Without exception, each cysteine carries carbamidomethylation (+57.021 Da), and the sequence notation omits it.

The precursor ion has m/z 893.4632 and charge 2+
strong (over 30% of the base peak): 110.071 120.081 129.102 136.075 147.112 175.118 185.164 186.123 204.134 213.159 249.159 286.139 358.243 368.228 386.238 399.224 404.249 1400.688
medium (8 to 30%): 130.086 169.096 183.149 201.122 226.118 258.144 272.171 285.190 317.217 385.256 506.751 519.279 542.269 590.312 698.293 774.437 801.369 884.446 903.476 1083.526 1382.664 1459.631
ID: KGTVPDDAVEALADSLGK
Estimated probability: 98%
Elemental formula: C76H128N20O29; Monoisotopic mass: 1784.9156 Da; Precursor mass error: -2.1 ppm; Explained intensity: 60%; Protein: Calpastatin (CAST, P20810); Position in protein: 426-443; Protein's organism: Homo sapiens; Precursor neutral mass: 1784.912 Da; Residues whose order the peaks leave open: K1-G2, T3-V4, P5-V9
Explained peaks:
mz,ion
129.102,y1-H2O
130.086,y1-NH3
147.112,y1
169.096,b2-NH3
186.123,b2
201.122,int. TV
204.134,y2
258.144,int. GTV
286.139,int. DAV
317.217,y3
358.243,a4
368.228,b4-H2O
386.238,b4
404.249,y4
506.751,b10^2
519.279,y5
542.269,b11^2
590.312,y6
774.437,y8
903.476,y9
1083.526,b11
1382.664,b14
1400.688,y14

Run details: The sample was prepared from Homo sapiens. Sample details: run type: fraction series; strain: HCCLM3; material: cells; health: hepatocellular carcinoma; method: Q Exactive, data-dependent LC-MS/MS. Note that fragmentation was by HCD.